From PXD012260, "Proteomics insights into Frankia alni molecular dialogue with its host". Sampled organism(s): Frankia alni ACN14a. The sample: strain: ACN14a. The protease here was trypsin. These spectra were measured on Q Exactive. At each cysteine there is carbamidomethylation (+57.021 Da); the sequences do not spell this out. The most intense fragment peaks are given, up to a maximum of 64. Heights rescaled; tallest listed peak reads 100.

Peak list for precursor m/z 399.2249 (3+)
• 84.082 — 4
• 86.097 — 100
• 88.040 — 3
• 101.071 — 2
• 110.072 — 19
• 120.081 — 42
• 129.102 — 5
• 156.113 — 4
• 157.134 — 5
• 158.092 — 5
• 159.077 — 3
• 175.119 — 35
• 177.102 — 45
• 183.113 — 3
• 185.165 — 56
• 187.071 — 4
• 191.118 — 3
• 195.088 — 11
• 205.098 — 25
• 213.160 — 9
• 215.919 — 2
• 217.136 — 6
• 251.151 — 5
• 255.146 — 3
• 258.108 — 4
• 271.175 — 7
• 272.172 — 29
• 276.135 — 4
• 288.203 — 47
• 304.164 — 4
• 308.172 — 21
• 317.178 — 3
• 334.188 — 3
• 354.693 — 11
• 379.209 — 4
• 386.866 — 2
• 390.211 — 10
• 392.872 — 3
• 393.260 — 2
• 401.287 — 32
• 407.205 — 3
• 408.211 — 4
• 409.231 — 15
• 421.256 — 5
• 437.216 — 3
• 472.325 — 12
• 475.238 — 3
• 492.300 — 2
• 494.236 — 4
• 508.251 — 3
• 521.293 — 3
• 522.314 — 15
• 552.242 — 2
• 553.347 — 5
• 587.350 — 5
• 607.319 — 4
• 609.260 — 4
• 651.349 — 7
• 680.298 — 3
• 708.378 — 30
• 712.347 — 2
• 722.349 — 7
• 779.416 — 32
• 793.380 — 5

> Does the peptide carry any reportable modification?
No, none.

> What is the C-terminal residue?
R, that is, arginine.

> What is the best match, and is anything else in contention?
#1 LVGFAGELHPR: near certain, 99%

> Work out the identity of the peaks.
86.097: immonium L/I
110.072: immonium H
120.081: immonium F
158.092: y1-NH3
159.077: internal GE-CO
175.119: y1
177.102: internal GF-CO
185.165: a2
187.071: internal GE
205.098: internal GF
213.160: b2
251.151: internal LH
255.146: y2-NH3
258.108: internal AGE
272.172: y2
276.135: internal GFA
304.164: internal VGF
317.178: y5-H2O^2+
354.693: y6^2+
390.211: y7^2+
409.231: y3
437.216: internal GELH
522.314: y4
708.378: y6
779.416: y7
Likely interfering peptide: LGHLADDAILR (3+, m/z 398.56): y2 288.203, b3 308.172, y3 401.287, b4 421.256, y4 472.325, y5 587.350, b6 607.319, b7 722.349, b8 793.380